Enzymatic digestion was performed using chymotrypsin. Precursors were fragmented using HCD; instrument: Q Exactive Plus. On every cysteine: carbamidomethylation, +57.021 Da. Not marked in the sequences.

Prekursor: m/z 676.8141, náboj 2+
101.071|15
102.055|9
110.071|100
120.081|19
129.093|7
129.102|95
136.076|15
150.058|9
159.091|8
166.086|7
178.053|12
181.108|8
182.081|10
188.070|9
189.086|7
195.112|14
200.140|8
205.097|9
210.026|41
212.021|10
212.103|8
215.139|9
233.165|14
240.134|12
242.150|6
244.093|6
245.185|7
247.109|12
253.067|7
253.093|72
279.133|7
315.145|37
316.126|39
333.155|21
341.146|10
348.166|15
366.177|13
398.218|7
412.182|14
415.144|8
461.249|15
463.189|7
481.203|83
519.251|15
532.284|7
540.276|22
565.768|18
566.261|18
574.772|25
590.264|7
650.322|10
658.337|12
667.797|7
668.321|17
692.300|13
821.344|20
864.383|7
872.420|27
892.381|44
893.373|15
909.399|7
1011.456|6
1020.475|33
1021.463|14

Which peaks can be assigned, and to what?
205.097 y1 | 333.155 y2 | 461.249 y3 | 532.284 y4 | 872.420 y7 | 253.093 b2 | 366.177 b3 | 481.203 b4 | 692.300 b6 | 821.344 b7 | 892.381 b8 | 1020.475 b9 | 574.772 b10++ | 315.145 y2-H2O | 316.126 y2-NH3 | 348.166 b3-H2O | 463.189 b4-H2O | 565.768 b10-H2O++ | 566.261 b10-NH3++ | 864.383 a8 | 200.140 internal AK | 212.103 internal PN | 244.093 internal NE | 341.146 internal PNE | 412.182 internal PNEA | 540.276 internal PNEAK | 101.071 imm. Q | 102.055 imm. E | 110.071 imm. H | 159.091 imm. W

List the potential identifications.
1. HDLDPNEAKQW [99%]

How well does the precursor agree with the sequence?
With a calculated m/z of 676.8151, the error comes to -1.5 ppm.

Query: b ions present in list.
b2, b3, b4, b6, b7, b8, b9 and b10.